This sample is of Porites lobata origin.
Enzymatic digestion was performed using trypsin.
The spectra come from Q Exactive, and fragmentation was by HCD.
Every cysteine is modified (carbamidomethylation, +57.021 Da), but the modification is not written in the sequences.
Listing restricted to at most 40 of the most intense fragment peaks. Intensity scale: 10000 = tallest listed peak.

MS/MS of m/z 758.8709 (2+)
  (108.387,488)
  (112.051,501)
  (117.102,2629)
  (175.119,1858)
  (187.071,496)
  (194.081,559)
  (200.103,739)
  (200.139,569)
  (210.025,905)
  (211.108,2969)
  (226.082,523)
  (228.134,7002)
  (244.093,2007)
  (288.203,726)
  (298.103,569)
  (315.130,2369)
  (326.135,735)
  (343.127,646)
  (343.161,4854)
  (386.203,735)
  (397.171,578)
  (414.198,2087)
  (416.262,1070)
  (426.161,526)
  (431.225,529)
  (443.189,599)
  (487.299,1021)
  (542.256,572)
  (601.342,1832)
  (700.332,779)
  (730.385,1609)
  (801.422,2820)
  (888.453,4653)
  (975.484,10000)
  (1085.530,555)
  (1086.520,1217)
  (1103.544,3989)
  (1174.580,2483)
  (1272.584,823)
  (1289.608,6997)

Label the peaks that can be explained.
y1 175.119, internal DA 187.071, internal AQ 200.103, a2 200.139, b2-NH3 211.108, b2 228.134, internal QD 244.093, y2 288.203, internal QDA 315.130, b3-NH3 326.135, b3 343.161, a4 386.203, b4-NH3 397.171, b4 414.198, y3 416.262, internal QDAQ 443.189, y4 487.299, b5 542.256, y5 601.342, y13-H2O^2 700.332, y6 730.385, y7 801.422, y8 888.453, y9 975.484, y10-H2O 1085.530, y10-NH3 1086.520, y10 1103.544, y11 1174.580, y12-NH3 1272.584, y12 1289.608

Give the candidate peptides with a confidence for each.
VQDAQSSAENAQLR (99%)

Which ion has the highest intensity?
The signal at m/z 975.484 corresponds to y9, namely the last 9 residues (SSAENAQLR), charge 1+.